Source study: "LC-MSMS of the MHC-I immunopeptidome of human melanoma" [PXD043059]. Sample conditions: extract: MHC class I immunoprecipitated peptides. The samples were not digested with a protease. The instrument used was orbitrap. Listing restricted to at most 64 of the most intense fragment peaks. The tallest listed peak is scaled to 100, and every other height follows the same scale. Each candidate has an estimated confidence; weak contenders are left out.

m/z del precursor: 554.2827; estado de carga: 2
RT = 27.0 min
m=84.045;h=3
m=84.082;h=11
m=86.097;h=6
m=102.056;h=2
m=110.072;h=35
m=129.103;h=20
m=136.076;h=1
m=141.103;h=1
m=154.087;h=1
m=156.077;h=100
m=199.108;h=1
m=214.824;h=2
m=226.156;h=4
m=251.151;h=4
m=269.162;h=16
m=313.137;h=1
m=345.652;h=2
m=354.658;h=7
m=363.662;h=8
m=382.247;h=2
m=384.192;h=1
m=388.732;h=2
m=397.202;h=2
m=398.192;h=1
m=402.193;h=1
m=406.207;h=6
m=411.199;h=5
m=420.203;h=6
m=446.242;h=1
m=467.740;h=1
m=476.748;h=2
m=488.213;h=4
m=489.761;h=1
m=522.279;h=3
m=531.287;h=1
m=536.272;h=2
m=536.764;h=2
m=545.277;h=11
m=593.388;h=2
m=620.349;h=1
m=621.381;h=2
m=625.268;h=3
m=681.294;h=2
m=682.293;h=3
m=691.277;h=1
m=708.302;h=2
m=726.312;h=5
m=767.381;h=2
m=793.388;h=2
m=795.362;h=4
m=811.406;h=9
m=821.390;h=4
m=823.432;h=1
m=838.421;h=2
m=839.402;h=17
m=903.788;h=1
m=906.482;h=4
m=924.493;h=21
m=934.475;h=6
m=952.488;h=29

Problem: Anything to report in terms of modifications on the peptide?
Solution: No, there is none to report.

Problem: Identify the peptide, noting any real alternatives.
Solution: ESDRHTLLH
Chance of being right: 99%

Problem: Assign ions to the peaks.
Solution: [(156.077, "y_1"), (269.162, "y_2"), (382.247, "y_3"), (620.349, "y_5"), (388.732, "y_6 2+"), (446.242, "y_7 2+"), (489.761, "y_8 2+"), (488.213, "b_4"), (625.268, "b_5"), (313.137, "b_5 2+"), (726.312, "b_6"), (363.662, "b_6 2+"), (839.402, "b_7"), (420.203, "b_7 2+"), (952.488, "b_8"), (476.748, "b_8 2+"), (251.151, "y_2-H2O"), (708.302, "b_6-H2O"), (354.658, "b_6-H2O 2+"), (821.390, "b_7-H2O"), (411.199, "b_7-H2O 2+"), (934.475, "b_8-H2O"), (467.740, "b_8-H2O 2+"), (102.056, "a_1"), (811.406, "a_7"), (924.493, "a_8"), (545.277, "prec-H2O 2+"), (84.045, "immonium E-H2O"), (86.097, "immonium L/I"), (110.072, "immonium H")]